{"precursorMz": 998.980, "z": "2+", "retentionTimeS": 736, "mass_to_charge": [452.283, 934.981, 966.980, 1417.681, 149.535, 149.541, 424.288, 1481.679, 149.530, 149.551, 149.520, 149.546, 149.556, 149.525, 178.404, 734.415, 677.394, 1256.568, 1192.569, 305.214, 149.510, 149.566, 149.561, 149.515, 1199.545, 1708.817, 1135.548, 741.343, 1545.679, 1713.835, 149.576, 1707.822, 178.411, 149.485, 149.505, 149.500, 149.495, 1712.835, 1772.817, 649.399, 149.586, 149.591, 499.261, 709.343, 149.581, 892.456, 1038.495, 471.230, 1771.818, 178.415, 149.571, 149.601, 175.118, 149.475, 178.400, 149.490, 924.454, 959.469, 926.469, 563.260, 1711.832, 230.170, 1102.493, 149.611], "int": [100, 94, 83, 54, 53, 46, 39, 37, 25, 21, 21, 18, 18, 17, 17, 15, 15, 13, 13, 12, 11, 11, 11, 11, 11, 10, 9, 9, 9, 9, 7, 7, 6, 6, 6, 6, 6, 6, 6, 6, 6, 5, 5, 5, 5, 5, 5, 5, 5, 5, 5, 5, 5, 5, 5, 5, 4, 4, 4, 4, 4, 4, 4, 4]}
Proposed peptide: (tmtpro)-FPQGPPSQM(ox)GSPM(ox)GSR (90%)
Modified residues: a TMTpro tag on the N-terminus, oxidation on M9 and oxidation on M13
Formula: C78[13C]7H134N22[15N]2O27S2
Theoretical neutral mass: 1995.9467 Da
Explained intensity: 42%
Source protein: Paraspeckle component 1 (PSPC1, Q8WXF1)
Organism: Homo sapiens
Order not fixed by the main ion series: P2-Q3, P5-S11, P12-S15
Peak annotations: {"y1": 175.118, "whole tag": 305.214, "a1": 424.288, "b1": 452.283, "y5-CH4SO": 499.261, "y5": 563.260, "a3": 649.399, "b3": 677.394, "b4": 734.415, "precursor-CH4SO++": 966.980, "y11-CH4SO": 1102.493, "y12-CH4SO": 1199.545, "y13-CH4SO": 1256.568, "b11-NH3": 1417.681, "y15-CH4SO": 1481.679, "y15": 1545.679}

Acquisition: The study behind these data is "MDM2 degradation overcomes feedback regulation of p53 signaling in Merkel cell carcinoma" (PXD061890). Organism(s): Homo sapiens. enzyme=trypsin. Mass spectrometer Orbitrap Fusion Lumos, fragmentation HCD.